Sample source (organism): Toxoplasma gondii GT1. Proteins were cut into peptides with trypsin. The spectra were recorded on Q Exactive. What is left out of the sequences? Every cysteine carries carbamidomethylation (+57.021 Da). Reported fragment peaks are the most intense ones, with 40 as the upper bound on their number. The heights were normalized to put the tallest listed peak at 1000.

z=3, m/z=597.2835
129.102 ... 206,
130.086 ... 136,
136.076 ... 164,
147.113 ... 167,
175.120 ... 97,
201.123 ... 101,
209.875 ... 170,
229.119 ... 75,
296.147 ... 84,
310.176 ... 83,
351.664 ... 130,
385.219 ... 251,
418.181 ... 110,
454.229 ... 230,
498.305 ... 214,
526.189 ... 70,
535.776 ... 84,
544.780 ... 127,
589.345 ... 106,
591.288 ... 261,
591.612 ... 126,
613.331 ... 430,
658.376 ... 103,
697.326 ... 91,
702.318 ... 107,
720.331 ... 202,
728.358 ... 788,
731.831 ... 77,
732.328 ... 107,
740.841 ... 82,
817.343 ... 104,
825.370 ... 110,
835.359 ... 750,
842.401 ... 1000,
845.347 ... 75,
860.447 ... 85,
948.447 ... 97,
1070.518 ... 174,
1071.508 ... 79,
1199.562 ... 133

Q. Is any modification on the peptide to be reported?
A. The answer is no.

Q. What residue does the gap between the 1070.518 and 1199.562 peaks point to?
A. The gap equals 129.044 and corresponds to glutamate (E), which has a residue mass of 129.043.

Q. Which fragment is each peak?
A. 129.102: y1-18, 130.086: y1-17, 136.076: imm Y, 147.113: y1, 201.123: int ID-28, 229.119: int ID, 296.147: y5^2, 310.176: y2, 351.664: y6-18^2, 385.219: b3, 418.181: y7^2, 454.229: y4, 498.305: b4, 591.288: y5, 591.612: precursor-17^3, 613.331: b5, 697.326: b12^2, 702.318: y6-18, 720.331: y6, 728.358: b6, 731.831: b13-18^2, 732.328: b13-17^2, 740.841: b13^2, 817.343: y7-18, 825.370: b7-17, 835.359: y7, 842.401: b7, 948.447: y8, 1070.518: b9, 1199.562: b10

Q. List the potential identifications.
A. RIDLDDNIDEHGSYK
Estimated confidence: confident, 99%

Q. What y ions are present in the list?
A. y1, y2, y4, y5, y6, y7 and y8.